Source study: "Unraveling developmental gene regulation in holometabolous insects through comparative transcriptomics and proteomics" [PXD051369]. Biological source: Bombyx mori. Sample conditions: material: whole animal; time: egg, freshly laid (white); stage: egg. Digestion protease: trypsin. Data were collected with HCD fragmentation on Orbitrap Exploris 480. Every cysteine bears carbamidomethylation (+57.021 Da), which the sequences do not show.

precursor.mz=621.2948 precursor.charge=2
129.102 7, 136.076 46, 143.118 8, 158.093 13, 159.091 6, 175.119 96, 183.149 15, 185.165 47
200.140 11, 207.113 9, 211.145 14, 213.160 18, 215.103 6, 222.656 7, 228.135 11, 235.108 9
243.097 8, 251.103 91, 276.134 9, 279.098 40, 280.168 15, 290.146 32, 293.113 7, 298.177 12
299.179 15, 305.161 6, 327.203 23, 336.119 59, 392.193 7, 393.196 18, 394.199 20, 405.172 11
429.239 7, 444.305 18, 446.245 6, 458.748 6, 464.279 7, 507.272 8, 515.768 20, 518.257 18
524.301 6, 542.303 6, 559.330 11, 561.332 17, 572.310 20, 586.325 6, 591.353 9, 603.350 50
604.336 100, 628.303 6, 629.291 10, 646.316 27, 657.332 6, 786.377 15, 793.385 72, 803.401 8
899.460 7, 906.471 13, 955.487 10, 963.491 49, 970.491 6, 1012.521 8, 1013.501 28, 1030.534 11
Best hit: DYGLFQIN(+0.98)DR
Match probability: 0.99
PTMs: deamidation on N8 | Molecular formula: C55H80N14O19 | Calculated monoisotopic mass: 1240.5724 Da | Error: +2.1 ppm | Bonds covered: 8 of 9 | Source protein: Lysozyme (P48816) | Location: 67-76 | Measured neutral mass: 1240.575 Da | Order not fixed by the main ion series: D1-Y2
Ions assigned:
175.12,y1
290.15,y2
405.17,y3
518.26,y4
646.32,y5
793.39,y6
906.47,y7
963.49,y8
279.10,b2
336.12,b3
158.09,y1-NH3
628.30,y5-H2O
629.29,y5-NH3
251.10,a2
276.13,int FQ
136.08,immonium Y